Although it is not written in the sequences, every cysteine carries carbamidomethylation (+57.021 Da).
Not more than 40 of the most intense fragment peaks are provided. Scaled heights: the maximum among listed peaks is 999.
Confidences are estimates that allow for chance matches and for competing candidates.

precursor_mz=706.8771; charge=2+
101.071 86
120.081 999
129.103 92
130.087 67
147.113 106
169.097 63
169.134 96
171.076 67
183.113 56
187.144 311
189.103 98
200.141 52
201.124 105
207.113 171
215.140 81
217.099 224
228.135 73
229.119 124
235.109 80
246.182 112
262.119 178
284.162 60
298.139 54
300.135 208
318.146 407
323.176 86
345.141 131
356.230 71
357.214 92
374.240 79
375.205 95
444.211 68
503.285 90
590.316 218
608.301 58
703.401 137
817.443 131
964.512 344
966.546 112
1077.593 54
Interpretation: FSTIFNLSEQVK (99%)
Mods: none; Chemical formula: C65H101N15O20; Precursor mass error: +3.5 ppm; Source protein: Methyl-accepting chemotaxis protein (HMPREF9195_00325, A0AA87NN47); Residues: 617-628
Annotation: 101.071: immonium Q | 120.081: immonium F | 129.103: y1-H2O | 130.087: y1-NH3 | 147.113: y1 | 183.113: int LS-H2O | 187.144: int TI-CO | 200.141: int NL-CO | 201.124: int LS | 207.113: a2 | 215.140: int TI | 217.099: b2-H2O | 228.135: int NL | 235.109: b2 | 246.182: y2 | 262.119: int FN | 318.146: b3-H2O | 345.141: int SEQ | 356.230: y3-H2O | 357.214: y3-NH3 | 374.240: y3 | 375.205: int IFN | 444.211: int NLSE | 503.285: y4 | 590.316: y5 | 703.401: y6 | 817.443: y7 | 964.512: y8 | 1077.593: y9

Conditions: The sample: material: cell pellet. Cleaved with trypsin. Measured on Q Exactive.